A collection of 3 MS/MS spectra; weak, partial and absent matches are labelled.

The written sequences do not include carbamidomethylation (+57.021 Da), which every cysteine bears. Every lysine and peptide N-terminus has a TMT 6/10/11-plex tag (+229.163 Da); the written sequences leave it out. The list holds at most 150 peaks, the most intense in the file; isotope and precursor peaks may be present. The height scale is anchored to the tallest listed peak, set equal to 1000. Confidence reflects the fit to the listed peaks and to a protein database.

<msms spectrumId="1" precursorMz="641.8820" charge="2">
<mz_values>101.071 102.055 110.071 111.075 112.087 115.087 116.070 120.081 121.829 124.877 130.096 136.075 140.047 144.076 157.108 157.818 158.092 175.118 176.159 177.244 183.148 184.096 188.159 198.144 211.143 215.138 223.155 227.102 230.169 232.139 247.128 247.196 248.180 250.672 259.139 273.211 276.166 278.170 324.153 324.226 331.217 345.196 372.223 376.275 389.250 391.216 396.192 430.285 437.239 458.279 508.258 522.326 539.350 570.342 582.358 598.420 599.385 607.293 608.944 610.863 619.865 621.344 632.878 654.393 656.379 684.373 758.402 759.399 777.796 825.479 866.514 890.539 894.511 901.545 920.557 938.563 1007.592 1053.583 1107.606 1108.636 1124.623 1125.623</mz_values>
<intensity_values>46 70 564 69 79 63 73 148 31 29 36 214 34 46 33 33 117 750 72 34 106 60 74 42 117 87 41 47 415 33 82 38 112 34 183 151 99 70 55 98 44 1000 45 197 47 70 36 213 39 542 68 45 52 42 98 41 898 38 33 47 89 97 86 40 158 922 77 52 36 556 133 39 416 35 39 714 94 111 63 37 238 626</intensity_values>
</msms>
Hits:
  DLPEPLLTR | highly likely, 90%
Formula: C55[13C]4H100N13[15N]O17 | Calculated mass: 1281.7495 Da | Protein: Rho-GAP domain-containing protein (NEMVEDRAFT_v1g80283, A7RFT8) | Position in protein: 51-59 | Taxon: Nematostella vectensis
Fragment matches: 102.055 (immonium E) | 112.087 (immonium R-NH3) | 157.108 (y1-H2O) | 158.092 (y1-NH3) | 175.118 (y1) | 183.148 (int. LP-CO) | 211.143 (int. LP) | 215.138 (int. LT) | 227.102 (int. PE) | 230.169 (tag ion) | 259.139 (y2-NH3) | 276.166 (y2) | 324.153 (int. PEP) | 324.226 (int. PLL) | 345.196 (b1) | 372.223 (y3-NH3) | 389.250 (y3) | 430.285 (a2) | 437.239 (int. LPEP) | 458.279 (b2) | 582.358 (y5-NH3) | 599.385 (y5) | 632.878 (parent-H2O 2+) | 656.379 (a4) | 684.373 (b4) | 825.479 (y7) | 866.514 (a6) | 894.511 (b6) | 920.557 (y8-H2O) | 938.563 (y8) | 1007.592 (b7) | 1108.636 (b8)

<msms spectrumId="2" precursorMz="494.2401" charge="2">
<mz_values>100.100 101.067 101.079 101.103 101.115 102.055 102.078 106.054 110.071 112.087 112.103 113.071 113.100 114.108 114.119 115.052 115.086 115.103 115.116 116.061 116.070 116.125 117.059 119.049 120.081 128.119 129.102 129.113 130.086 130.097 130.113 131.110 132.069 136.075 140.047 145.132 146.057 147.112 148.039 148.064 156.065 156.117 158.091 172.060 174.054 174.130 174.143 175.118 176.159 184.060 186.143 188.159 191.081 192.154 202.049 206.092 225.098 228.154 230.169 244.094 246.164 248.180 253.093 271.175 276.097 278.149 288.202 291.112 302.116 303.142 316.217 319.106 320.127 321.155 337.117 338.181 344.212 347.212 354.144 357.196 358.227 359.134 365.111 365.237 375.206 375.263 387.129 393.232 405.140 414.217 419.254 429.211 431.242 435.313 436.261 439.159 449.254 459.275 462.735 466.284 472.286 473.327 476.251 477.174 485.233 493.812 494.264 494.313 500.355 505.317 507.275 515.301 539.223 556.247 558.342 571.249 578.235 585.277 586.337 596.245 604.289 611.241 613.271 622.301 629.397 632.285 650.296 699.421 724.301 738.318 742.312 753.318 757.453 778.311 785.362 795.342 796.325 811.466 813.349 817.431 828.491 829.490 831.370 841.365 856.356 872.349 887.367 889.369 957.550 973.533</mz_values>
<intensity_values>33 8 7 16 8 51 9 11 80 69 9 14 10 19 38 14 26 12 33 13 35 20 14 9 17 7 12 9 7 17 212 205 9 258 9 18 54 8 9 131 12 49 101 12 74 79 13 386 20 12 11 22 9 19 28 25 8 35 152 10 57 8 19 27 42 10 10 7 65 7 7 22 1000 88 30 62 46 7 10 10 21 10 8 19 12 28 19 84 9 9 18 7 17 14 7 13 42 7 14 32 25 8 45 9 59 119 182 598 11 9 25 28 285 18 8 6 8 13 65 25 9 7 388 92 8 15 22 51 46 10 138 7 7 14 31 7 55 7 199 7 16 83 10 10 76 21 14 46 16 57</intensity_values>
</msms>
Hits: no reliable match

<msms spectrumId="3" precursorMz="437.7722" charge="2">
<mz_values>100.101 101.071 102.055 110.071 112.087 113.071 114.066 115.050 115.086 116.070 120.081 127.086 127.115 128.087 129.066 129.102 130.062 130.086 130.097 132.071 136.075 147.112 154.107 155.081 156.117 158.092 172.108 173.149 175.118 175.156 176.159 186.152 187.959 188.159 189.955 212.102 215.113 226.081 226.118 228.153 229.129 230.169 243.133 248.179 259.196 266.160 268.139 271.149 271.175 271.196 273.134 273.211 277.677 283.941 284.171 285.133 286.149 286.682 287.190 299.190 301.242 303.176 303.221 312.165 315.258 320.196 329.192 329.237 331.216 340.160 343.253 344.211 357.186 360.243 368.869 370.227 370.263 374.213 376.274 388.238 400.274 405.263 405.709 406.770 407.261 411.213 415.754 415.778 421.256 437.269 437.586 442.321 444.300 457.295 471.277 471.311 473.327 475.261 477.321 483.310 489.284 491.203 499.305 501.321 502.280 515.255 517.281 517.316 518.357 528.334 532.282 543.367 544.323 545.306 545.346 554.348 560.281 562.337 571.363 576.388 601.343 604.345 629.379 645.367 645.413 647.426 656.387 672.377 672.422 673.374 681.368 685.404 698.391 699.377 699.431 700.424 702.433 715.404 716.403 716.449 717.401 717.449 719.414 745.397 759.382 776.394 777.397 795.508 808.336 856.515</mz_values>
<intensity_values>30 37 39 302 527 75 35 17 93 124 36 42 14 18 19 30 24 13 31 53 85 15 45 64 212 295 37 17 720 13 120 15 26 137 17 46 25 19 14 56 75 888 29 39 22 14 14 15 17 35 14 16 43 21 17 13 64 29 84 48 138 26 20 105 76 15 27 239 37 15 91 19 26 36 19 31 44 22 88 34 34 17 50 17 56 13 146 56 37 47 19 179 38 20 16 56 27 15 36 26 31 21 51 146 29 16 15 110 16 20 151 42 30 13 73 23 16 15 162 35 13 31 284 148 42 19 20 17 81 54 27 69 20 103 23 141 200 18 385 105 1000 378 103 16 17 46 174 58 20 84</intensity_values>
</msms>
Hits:
  LGTAGAR | more likely than not, 80%
  other | less likely, 20%
Fragment matches: 112.087 (immonium R-NH3) | 158.092 (y1-NH3) | 175.118 (y1) | 229.129 (y2-NH3) | 230.169 (tag ion) | 286.149 (y3-NH3) | 303.176 (y3) | 315.258 (a1) | 343.253 (b1) | 357.186 (y4-NH3) | 374.213 (y4) | 400.274 (b2) | 473.327 (a3) | 475.261 (y5) | 483.310 (b3-H2O) | 501.321 (b3) | 515.255 (y6-NH3) | 532.282 (y6) | 554.348 (b4-H2O) | 629.379 (b5)

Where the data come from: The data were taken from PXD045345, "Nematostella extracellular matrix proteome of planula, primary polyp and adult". In terms of species, the sample is from Nematostella vectensis. Recorded for this sample: material: decellularized mesoglea (extracellular matrix). Digested with trypsin. Instrument: Q Exactive.